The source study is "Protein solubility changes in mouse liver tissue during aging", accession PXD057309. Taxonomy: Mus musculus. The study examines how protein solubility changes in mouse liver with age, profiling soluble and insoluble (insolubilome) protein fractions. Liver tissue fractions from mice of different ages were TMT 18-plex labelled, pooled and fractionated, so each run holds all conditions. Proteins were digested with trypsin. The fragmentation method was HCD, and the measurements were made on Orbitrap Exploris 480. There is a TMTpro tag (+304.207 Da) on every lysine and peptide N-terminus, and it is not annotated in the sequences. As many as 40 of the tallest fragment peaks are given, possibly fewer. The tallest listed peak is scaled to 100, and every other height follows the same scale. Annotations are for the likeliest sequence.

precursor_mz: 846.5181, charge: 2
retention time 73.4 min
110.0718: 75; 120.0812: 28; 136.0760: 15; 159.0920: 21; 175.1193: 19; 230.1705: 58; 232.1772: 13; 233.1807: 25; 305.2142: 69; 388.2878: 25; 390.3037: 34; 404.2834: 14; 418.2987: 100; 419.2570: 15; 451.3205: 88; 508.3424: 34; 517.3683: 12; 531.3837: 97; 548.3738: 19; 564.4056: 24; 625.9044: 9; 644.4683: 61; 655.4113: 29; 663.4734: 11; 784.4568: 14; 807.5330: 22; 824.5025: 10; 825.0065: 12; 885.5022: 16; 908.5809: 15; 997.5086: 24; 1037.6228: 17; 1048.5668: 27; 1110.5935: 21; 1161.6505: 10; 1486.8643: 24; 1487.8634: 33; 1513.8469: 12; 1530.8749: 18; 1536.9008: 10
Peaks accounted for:
  451.3205 y1
  508.3424 y2
  655.4113 y3
  784.4568 y4
  885.5022 y5
  1048.5668 y6
  1161.6505 y7
  418.2987 b1
  531.3837 b2
  644.4683 b3
  807.5330 b4
  908.5809 b5
  1037.6228 b6
  390.3037 a1
  120.0812 immonium F
  136.0760 immonium Y
  305.2142 cleaved tag
Putative peptide: LLIYTEFGK
Confidence: secure, 99%
Also possible: none close
Modified residues: only the fixed ones
Intensity explained: 57%